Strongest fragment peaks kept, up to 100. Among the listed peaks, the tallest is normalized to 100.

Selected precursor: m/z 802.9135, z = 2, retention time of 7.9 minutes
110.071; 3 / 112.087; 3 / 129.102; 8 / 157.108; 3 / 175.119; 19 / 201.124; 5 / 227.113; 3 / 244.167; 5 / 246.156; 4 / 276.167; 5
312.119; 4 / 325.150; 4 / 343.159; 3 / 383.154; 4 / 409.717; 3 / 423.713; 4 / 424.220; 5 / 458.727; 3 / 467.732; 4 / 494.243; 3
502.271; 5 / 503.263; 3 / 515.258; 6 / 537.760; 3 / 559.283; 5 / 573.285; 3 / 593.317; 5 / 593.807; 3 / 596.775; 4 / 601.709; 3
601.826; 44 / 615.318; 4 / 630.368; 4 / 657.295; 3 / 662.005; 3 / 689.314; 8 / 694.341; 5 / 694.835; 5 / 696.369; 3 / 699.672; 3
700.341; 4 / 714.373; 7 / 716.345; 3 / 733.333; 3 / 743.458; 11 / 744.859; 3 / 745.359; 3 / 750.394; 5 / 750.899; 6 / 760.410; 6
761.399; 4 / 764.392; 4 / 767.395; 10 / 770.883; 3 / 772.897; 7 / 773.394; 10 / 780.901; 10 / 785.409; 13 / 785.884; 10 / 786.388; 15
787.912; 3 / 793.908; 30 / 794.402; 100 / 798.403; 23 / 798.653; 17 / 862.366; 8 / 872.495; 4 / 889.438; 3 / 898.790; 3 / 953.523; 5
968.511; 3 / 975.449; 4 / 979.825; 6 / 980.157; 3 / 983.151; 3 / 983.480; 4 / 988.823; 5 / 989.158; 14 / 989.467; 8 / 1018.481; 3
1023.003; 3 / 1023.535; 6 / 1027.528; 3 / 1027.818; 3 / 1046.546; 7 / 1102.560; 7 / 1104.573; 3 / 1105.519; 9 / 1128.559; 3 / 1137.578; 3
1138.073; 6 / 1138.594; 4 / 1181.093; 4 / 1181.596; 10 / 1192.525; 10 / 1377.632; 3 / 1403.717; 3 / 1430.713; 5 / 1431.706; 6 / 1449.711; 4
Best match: VTSDRC(pam)ELKQQAR
Confidence in the match: probable
Alternatives: none in contention
Modified residues: propionamide on C6 | Theoretical neutral mass: 1603.8100 Da | Matched intensity: 42% | Bonds covered: 9 of 12 | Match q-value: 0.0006 | From protein: Polymer-forming cytoskeletal protein (Amuc_1317, B2URQ6) | Protein positions: 69-81 | Protein's organism: Akkermansia muciniphila | Observed mass: 1603.812 Da
Fragment ions: 175.119 = y(1), 246.156 = y(2), 502.271 = y(4), 630.368 = y(5), 743.458 = y(6), 872.495 = y(7), 1046.546 = y(8), 601.826 = y(9)++, 201.124 = b(2), 559.283 = b(5), 733.333 = b(6), 862.366 = b(7), 975.449 = b(8), 1430.713 = b(12), 157.108 = y(1)-H2O, 515.258 = y(8)-NH3++, 593.317 = y(9)-NH3++, 694.341 = y(11)-NH3++, 744.859 = y(12)-NH3++, 793.908 = precursor-H2O++, 794.402 = precursor-NH3++, 573.285 = int. RC(pam)EL, 112.087 = Imm-R-NH3, 745.359 = y(12)-NH3++ iso1, 1431.706 = b(12) iso1

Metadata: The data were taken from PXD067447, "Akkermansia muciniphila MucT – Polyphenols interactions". Species: Akkermansia muciniphila ATCC BAA-835. Sample details: strain: MucT (ATCC BAA-835); material: cells; medium: basal medium; treatment: vehicle control; time: 12 h. The sample was digested using trypsin. Note that the data were acquired on Orbitrap Exploris 480 with HCD fragmentation.